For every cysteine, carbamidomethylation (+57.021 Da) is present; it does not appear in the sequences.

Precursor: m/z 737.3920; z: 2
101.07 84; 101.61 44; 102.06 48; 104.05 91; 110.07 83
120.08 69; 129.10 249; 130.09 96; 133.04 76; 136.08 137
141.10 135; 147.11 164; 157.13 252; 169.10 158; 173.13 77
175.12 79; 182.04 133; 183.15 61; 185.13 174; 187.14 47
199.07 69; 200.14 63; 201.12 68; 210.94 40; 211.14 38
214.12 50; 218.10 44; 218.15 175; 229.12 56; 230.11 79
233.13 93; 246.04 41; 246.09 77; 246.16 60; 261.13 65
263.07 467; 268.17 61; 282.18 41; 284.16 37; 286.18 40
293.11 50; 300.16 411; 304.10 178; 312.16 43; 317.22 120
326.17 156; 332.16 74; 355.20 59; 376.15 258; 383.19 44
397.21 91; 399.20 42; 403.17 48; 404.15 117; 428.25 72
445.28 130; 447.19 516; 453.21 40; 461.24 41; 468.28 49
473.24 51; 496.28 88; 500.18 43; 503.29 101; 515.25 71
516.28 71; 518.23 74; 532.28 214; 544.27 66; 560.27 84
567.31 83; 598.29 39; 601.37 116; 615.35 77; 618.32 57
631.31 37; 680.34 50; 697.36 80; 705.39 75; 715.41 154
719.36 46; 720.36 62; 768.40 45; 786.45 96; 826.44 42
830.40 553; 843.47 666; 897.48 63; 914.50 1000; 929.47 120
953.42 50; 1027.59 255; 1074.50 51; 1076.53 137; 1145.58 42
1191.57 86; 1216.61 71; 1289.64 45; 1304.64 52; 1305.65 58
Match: ALDM(ox)IAGANGVQVAK
Probability: 99%
Mods: oxidation on M4
Elemental formula: C62H108N18O21S
Error: +2.5 ppm
Backbone bonds with an ion: 12 of 14
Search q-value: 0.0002
Protein match: Uncharacterized protein LOC116298229 (LOC116298229, A0A6P8I3P0)
Residues whose order the peaks leave open: A1-L2, G10-V11
Annotation:
- imm(Q), 101.07
- imm(M), 104.05
- y1-H2O, 129.10
- y1-NH3, 130.09
- y1, 147.11
- a2, 157.13
- b2, 185.13
- y2-H2O, 200.14
- y2-NH3, 201.12
- y2, 218.15
- LD internal, 229.12
- M(ox)I-CO internal, 233.13
- M(ox)I internal, 261.13
- DM(ox) internal, 263.07
- b3, 300.16
- y3, 317.22
- M(ox)IA internal, 332.16
- LDM(ox) internal, 376.15
- b4-CH4SO, 383.19
- NGVQ internal, 399.20
- y4-NH3, 428.25
- y4, 445.28
- b4, 447.19
- b5-CH4SO, 496.28
- a5, 532.28
- b5, 560.27
- b6-CH4SO, 567.31
- y6, 601.37
- b6, 631.31
- precursor-CH4SO++, 705.39
- y7, 715.41
- y8, 786.45
- y9-NH3, 826.44
- y9, 843.47
- y10-NH3, 897.48
- y10, 914.50
- y11, 1027.59

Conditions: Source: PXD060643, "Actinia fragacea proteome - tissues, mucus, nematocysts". The sample was taken from Actinia fragacea. Sample conditions: extract: SDT buffer protein extract, trypsin digest. Cleaved with trypsin. Fragmentation: HCD; instrument: Q Exactive HF.